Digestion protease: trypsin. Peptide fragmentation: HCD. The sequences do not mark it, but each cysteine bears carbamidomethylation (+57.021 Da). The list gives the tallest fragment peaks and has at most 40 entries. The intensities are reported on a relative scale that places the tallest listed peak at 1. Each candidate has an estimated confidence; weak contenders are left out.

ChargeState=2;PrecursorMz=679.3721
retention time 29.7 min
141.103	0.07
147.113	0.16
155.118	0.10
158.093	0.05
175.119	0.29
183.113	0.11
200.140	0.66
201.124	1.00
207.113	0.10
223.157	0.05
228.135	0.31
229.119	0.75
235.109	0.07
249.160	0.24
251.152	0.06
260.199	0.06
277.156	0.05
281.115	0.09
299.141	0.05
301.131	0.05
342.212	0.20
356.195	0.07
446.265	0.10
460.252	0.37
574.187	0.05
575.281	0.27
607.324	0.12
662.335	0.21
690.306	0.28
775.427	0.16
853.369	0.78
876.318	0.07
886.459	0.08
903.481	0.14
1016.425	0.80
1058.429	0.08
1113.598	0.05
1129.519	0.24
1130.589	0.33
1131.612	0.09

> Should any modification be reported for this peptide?
None to report.

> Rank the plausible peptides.
NINLQITDGEIK
Confidence: firm

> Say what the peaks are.
y1 147.113
y2 260.199
y4 446.265
y6 662.335
y7 775.427
y8 903.481
y10 1130.589
b2 228.135
y8-NH3 886.459
y10-NH3 1113.598
a2 200.140
internal NLQ 356.195
Likely interfering peptide: DLLYYDDGIDR (2+), giving y1 175.119, b2 229.119, y4 460.252, y5 575.281, y6 690.306, y7 853.369, y9 1129.519